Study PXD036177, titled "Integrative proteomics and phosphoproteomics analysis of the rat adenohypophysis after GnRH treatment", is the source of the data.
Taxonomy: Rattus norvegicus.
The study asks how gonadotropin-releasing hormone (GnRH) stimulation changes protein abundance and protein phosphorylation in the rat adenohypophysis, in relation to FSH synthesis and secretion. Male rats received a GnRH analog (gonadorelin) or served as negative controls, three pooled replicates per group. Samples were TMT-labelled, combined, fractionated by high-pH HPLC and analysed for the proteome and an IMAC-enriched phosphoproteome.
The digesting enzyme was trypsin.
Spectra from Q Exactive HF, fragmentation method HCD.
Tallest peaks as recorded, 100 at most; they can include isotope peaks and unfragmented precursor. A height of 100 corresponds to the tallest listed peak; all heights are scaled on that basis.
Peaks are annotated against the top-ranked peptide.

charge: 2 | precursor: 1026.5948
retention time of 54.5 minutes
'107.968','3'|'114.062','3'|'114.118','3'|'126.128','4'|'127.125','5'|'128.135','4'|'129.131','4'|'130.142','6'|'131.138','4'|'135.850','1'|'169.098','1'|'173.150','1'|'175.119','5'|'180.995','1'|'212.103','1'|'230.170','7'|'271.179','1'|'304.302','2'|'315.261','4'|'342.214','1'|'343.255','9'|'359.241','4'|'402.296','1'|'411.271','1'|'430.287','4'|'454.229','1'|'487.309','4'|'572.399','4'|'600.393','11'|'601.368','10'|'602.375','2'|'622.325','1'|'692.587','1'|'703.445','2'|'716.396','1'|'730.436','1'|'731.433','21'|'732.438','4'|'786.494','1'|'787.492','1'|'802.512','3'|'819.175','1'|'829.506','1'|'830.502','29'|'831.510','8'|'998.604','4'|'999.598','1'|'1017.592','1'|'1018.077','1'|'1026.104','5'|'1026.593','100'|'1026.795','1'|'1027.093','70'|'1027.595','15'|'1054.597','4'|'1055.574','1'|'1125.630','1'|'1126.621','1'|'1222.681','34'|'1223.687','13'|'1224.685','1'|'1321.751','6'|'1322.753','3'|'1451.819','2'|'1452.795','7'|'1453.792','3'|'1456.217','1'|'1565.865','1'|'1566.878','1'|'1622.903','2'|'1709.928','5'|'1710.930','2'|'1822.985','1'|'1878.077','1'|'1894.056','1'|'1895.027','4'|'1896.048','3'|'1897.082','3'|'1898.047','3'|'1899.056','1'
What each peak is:
| m/z | ion |
|---|---|
| 175.119 | y1 |
| 359.241 | y3 |
| 601.368 | y5 |
| 716.396 | y6 |
| 1054.597 | y9 |
| 1125.630 | y10 |
| 1222.681 | y11 |
| 1321.751 | y12 |
| 1452.795 | y13 |
| 1565.865 | y14 |
| 1622.903 | y15 |
| 1709.928 | y16 |
| 343.255 | b1 |
| 430.287 | b2 |
| 487.309 | b3 |
| 600.393 | b4 |
| 731.433 | b5 |
| 830.502 | b6 |
| 1451.819 | b12 |
| 1878.077 | b16 |
| 271.179 | y2-NH3 |
| 342.214 | y3-NH3 |
| 315.261 | a1 |
| 402.296 | a2 |
| 572.399 | a4 |
| 802.512 | a6 |
| 1017.592 | precursor-H2O 2+ |
| 1018.077 | precursor-NH3 2+ |
| 1026.593 | precursor 2+ |
| 169.098 | int(PA) |
| 454.229 | int(PIQD) |
| 622.325 | int(PAPIQD) |
| 230.170 | cleaved tag |
| 126.128 | tag reporter |
| 127.125 | tag reporter |
| 128.135 | tag reporter |
| 129.131 | tag reporter |
| 130.142 | tag reporter |
| 131.138 | tag reporter |
| 602.375 | y5 isotope |
| 732.438 | b5 isotope |
| 831.510 | b6 isotope |
| 1027.093 | precursor 2+ isotope |
| 1027.595 | precursor 2+ 2nd isotope |
| 1223.687 | y11 isotope |
| 1224.685 | y11 2nd isotope |
| 1322.753 | y12 isotope |
| 1453.792 | y13 isotope |
| 1566.878 | y14 isotope |
| 1710.930 | y16 isotope |
Best candidate: (+229.16)-LSGIMVPAPIQDLEALR
How sure: secure, 99%
Chemical formula: C89[13C]4H159N22[15N]O26S
Calculated mass: 2051.1652 Da
Precursor mass error: +4.8 ppm
Share of listed intensity explained: 89%
Bonds covered: 12 of 16
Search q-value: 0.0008
Protein match: Ataxin-10 (Atxn10, Q9ER24)
Protein's organism: Rattus norvegicus
Observed mass: 2051.175 Da
Order taken from the database: P9-Q11, L13-E14, A15-L16